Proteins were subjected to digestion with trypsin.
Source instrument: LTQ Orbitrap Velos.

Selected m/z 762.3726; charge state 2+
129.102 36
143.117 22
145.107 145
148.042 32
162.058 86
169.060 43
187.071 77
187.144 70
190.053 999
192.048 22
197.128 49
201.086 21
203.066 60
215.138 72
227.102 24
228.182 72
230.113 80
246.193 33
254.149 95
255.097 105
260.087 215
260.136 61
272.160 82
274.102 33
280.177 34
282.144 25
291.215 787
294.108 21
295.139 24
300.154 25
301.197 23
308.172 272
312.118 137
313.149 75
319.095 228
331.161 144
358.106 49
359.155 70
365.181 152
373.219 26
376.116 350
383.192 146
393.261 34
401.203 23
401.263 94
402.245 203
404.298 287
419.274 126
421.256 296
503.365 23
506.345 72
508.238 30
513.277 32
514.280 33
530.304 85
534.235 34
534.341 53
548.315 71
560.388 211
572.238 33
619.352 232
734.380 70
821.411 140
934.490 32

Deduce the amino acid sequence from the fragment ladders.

Since the precursor at m/z 762.3726 has charge 2+, its neutral mass is 1522.731 Da.

y-ion series, C-terminus onward, starting at 19.018 (water plus a proton):
y1 291.215: +272.197 = K(+144.10)
y2 419.274: +128.059 = Q
y3 548.315: +129.041 = E
y4 619.352: +71.037 = A
y5 734.380: +115.028 = D
y6 821.411: +87.031 = S
y7 934.490: +113.079 = L/I
Gap from the last y ion to MH+: 589.25 = an unread stretch

Beginning at a proton (1.007), read the b ions from the N-terminus:
b1 190.053: +189.046 = M(+15.99) with the terminal +42.01
b2 319.095: +129.042 = E
b3 376.116: +57.021 = G

Across the two ladders, b 376.116 to the complement of y 934.490: 214.14 = a gap that could be L/I + T

Partial sequence: (ac)-M(ox)EG[214.14]LSDAEQK(itraq4). Each L may be isoleucine.

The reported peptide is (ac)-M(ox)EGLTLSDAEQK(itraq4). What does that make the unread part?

The gap of 214.14 is LT, calculated 214.132.
Whole peptide: calculated 1522.731 Da, measured 1522.731.

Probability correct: 99%
Ion assignments: 291.215 (y1+), 419.274 (y2+), 548.315 (y3+), 619.352 (y4+), 734.380 (y5+), 821.411 (y6+), 934.490 (y7+), 190.053 (b1+), 319.095 (b2+), 376.116 (b3+), 401.263 (y2-H2O+), 402.245 (y2-NH3+), 530.304 (y3-H2O+), 255.097 (b2-CH4SO+), 312.118 (b3-CH4SO+), 358.106 (b3-H2O+), 572.238 (b5-H2O+), 162.058 (a1+), 169.060 (EG-H2O internal), 187.071 (EG internal), 187.144 (LT-CO internal), 197.128 (LT-H2O internal), 201.086 (AE internal), 203.066 (SD internal), 215.138 (LT internal), 254.149 (GLT-H2O internal), 272.160 (GLT internal), 274.102 (SDA internal), 282.144 (EGL-H2O internal), 300.154 (EGL internal), 401.203 (EGLT internal)